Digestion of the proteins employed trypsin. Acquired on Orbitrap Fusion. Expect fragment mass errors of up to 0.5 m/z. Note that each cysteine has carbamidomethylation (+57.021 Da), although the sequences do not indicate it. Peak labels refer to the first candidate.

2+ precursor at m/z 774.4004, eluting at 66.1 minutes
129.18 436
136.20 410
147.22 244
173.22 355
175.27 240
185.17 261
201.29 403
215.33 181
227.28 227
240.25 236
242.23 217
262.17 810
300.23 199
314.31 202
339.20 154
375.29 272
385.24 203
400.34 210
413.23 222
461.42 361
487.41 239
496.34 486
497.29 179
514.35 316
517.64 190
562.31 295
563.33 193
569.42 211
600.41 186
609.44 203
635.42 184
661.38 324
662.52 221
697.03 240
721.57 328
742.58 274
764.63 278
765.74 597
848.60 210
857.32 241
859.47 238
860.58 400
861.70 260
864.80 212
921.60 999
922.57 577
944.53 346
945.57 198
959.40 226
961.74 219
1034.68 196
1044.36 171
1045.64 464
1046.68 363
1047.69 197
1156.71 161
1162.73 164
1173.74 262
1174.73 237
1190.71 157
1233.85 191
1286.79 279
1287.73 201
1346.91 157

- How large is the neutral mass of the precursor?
  Computed: 1546.786 Da. Method: (m/z − 1.00728) × 2.

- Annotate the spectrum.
  y1 +K 147.22, y5 562.31, y9 944.53, y10 +T 1045.64, y11 +Q 1173.74, y12 +L 1286.79, b3 +NM(+15.99)L 375.29, y1-H2O 129.18, y11-NH3 1156.71, y2 or b2 262.17, y6 or b6 661.38, parent-H2O 2+ 765.74, y9 isotope 945.57, y10 isotope 1046.68, y11 isotope 1174.73, y12 isotope 1287.73

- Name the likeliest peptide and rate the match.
  NM(+15.99)LQTGLIVGGWDK (secure, 99%)